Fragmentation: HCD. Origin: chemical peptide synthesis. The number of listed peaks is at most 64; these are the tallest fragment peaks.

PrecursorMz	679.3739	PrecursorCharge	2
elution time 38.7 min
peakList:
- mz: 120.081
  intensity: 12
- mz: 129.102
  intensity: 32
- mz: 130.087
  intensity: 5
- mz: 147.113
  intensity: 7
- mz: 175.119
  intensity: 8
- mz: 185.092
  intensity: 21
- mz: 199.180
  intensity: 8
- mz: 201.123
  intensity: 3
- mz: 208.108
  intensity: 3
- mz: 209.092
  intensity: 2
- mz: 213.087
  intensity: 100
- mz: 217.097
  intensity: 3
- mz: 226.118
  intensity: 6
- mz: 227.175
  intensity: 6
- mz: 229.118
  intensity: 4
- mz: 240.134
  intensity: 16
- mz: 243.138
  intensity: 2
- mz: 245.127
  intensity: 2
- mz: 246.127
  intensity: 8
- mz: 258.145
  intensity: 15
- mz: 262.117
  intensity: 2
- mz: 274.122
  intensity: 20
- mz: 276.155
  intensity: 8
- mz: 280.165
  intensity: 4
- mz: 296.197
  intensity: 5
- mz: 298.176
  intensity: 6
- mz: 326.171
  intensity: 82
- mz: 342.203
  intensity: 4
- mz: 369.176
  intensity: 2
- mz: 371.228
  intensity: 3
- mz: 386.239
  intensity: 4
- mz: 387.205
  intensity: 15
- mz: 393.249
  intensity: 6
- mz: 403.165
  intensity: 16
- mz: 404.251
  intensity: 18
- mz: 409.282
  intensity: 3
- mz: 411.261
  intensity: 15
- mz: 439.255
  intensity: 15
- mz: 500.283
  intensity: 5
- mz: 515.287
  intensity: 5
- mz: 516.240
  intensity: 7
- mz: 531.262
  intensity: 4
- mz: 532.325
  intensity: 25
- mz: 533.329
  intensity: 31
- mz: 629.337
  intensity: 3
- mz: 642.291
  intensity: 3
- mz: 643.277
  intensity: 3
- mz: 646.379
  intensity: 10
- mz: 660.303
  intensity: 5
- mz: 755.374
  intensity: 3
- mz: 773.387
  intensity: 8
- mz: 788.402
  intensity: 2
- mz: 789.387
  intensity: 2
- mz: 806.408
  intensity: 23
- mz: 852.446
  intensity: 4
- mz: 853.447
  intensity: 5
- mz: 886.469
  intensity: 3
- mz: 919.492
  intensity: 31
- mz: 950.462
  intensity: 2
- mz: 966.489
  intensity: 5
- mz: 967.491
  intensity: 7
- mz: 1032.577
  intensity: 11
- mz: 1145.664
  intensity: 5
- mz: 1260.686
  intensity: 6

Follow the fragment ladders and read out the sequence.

The neutral mass calculated from the precursor m/z 679.3739 and charge 2+ is 1356.733 Da.

y ladder (C-terminus first), start = water + proton (19.018):
y1 147.113: +128.095 = K
y2 276.155: +129.042 = E
y3 404.251: +128.096 = K
y5 646.379: +242.128 = possibly E + L/I, or K + N (order not shown)
y6 806.408: +160.029 = C(+57.02)
y7 919.492: +113.084 = L/I
y8 1032.577: +113.085 = L/I
y9 1145.664: +113.087 = L/I
y10 1260.686: +115.022 = D
Step from the final y ion to the whole peptide (MH+): 97.05 = P

b series (read from the N-terminus; start 1.007, a proton):
b2 213.087: +212.080 = possibly D + P (order not shown)
b3 326.171: +113.084 = L/I
b4 439.255: +113.084 = L/I

What the steps support is PDLLLC(cam)<242.128>KEK; they leave the rest open. L = Leu or Ile.

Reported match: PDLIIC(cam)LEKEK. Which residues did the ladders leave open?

LE weighs 242.127, for the gap of 242.128.
Calculated mass 1356.732 Da; observed 1356.733 Da.

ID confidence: 99%
Peak labels: {"129.102": "y1-H2O", "130.087": "y1-NH3", "147.113": "y1", "185.092": "a2", "199.180": "LI-CO internal", "201.123": "DL-CO internal", "213.087": "b2", "227.175": "LI internal", "229.118": "DL internal", "246.127": "IC(cam)-CO internal", "258.145": "y2-H2O", "274.122": "IC(cam) internal", "276.155": "y2", "298.176": "a3", "326.171": "b3", "342.203": "DLI internal", "371.228": "LEK internal", "386.239": "y3-H2O", "387.205": "IIC(cam) internal", "403.165": "C(cam)LE internal", "404.251": "y3", "411.261": "a4", "439.255": "b4", "515.287": "y4-H2O", "531.262": "C(cam)LEK internal", "646.379": "y5", "788.402": "y6-H2O", "789.387": "y6-NH3", "806.408": "y6", "919.492": "y7", "1032.577": "y8", "1145.664": "y9", "1260.686": "y10"}